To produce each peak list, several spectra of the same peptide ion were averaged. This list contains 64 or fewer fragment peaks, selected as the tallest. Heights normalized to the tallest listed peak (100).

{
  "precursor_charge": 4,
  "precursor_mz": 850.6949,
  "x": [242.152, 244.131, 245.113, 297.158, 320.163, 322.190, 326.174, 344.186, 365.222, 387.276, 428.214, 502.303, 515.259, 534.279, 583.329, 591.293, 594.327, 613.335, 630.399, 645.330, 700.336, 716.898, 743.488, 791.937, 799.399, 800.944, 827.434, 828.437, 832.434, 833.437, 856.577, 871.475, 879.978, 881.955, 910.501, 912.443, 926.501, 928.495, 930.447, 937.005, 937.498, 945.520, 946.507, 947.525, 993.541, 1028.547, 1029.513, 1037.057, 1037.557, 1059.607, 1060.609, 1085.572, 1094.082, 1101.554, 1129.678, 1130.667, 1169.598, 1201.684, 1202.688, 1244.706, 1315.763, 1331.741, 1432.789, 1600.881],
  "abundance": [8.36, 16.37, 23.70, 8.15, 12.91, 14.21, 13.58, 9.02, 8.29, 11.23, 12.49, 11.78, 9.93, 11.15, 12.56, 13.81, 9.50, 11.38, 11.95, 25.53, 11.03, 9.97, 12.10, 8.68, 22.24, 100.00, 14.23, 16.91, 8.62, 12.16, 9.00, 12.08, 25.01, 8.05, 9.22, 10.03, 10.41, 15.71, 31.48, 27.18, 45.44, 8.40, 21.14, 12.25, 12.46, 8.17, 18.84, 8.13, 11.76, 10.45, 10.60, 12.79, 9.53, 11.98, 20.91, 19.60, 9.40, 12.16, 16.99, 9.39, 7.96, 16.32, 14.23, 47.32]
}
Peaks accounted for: b(3) 242.152, int KD 244.131, y(3) 387.276, b(5) 428.214, y(4) 502.303, y(5) 630.399, b(9) 700.336, y(12) 2+ 716.898, y(6) 743.488, y(14)-H2O 2+ 791.937, b(10) 799.399, y(14) 2+ 800.944, y(7) 856.577, y(16)-NH3 2+ 871.475, y(16) 2+ 879.978, b(11)-H2O 912.443, y(17)-NH3 2+ 928.495, b(11) 930.447, y(17) 2+ 937.005, y(17) 2+ 13C 937.498, y(18) 2+ 993.541, y(19)-NH3 2+ 1028.547, b(12) 1029.513, y(19) 2+ 1037.057, y(19) 2+ 13C 1037.557, y(20)-NH3 2+ 1085.572, y(20) 2+ 1094.082, y(9) 1129.678, y(9) 13C 1130.667, y(10) 1244.706, y(11) 1331.741, y(12) 1432.789, y(14) 1600.881
Peptide call: AGLDAGSGAVMVALNSLNGTPATSDSWLLKDVLR [99%]
Chemical formula: C147H243N41O49S | Monoisotopic mass: 3398.7504 Da | Matched intensity: 62% | Bonds covered: 21 of 33 | Source protein: Periplasmic beta-glucosidase (bglX, P33363) | Protein positions: 242-275 | Taxon: Escherichia coli

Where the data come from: The sample under study is from Escherichia coli. Fragmentation was done with HCD.